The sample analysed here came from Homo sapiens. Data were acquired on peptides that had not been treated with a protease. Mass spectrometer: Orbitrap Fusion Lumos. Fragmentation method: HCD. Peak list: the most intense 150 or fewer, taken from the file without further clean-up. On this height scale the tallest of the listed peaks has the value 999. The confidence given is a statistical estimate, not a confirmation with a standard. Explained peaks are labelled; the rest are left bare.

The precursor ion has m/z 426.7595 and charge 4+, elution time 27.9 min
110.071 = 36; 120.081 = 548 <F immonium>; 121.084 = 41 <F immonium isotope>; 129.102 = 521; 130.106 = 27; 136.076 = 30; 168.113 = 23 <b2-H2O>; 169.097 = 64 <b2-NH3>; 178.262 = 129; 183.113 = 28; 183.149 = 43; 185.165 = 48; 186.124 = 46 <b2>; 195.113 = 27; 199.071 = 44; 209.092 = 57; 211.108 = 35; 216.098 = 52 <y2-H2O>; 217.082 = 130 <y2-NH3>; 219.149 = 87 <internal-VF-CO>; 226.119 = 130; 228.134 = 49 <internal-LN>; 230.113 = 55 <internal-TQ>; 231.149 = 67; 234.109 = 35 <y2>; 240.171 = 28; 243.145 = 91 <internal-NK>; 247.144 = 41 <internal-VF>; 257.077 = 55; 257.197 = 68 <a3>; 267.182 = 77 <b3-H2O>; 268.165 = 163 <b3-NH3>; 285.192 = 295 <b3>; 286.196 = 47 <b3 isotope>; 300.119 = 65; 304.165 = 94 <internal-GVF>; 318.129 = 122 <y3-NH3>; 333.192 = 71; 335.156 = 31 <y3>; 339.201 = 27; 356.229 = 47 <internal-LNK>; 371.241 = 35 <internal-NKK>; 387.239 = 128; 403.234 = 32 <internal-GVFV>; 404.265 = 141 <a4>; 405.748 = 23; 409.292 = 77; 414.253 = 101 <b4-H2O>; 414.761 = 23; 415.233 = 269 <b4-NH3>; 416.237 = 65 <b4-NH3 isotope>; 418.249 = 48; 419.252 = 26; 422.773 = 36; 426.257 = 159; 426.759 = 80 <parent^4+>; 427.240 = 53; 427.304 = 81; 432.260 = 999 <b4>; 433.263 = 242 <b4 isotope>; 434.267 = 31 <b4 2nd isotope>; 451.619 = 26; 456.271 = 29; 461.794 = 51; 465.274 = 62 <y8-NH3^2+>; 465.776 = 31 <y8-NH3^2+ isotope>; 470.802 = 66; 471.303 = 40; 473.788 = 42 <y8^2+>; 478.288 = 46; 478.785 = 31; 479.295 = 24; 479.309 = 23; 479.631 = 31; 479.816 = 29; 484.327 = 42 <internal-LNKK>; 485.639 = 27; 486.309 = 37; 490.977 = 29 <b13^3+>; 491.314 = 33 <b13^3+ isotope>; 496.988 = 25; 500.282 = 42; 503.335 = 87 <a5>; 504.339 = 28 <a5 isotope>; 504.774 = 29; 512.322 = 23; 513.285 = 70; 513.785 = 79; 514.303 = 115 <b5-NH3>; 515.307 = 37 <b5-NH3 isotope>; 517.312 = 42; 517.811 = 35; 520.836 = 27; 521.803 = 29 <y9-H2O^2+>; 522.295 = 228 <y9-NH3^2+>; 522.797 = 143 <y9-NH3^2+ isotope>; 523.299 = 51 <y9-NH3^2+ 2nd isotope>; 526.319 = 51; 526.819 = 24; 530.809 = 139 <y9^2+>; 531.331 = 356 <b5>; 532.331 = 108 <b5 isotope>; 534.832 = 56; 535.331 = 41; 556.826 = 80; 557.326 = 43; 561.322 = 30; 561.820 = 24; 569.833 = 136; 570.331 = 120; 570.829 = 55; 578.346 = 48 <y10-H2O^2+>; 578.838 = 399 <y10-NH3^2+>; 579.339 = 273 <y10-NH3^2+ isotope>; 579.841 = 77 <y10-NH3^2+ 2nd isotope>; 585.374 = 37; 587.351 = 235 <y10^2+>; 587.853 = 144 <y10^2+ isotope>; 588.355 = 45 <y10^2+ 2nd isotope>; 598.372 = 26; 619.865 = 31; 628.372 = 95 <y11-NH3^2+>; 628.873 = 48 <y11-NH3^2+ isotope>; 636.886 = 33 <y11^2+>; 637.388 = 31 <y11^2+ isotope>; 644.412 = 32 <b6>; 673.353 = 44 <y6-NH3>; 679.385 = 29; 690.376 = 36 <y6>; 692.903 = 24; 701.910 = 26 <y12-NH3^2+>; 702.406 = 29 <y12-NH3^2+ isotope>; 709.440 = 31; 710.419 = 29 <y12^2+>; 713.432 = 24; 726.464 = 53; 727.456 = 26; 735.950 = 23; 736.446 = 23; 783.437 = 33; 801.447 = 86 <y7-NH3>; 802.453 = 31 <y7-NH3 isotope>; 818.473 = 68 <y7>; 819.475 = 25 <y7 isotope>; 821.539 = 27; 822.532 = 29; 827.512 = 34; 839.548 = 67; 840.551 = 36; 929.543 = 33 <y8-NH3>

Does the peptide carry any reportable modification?
No modifications to list.

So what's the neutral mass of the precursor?
Subtract 1.00728 from the m/z and multiply the result by 4: 1703.009 Da.

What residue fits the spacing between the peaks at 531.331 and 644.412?
Observed 113.081, residue mass 113.084, matched to leucine or isoleucine (L/I).

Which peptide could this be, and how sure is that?
KGVFVLNKKNKLTQS 99%

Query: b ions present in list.
b2, b3, b4, b5, b6 and b13.

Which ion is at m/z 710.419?
Peak m/z 710.419 -> y12^2+: the last 12 residues (FVLNKKNKLTQS), charge 2+.

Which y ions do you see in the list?
y2, y3, y6, y7, y8, y9, y10, y11 and y12.

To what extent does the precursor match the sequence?
Expected m/z 426.7596; deviation -0.3 ppm.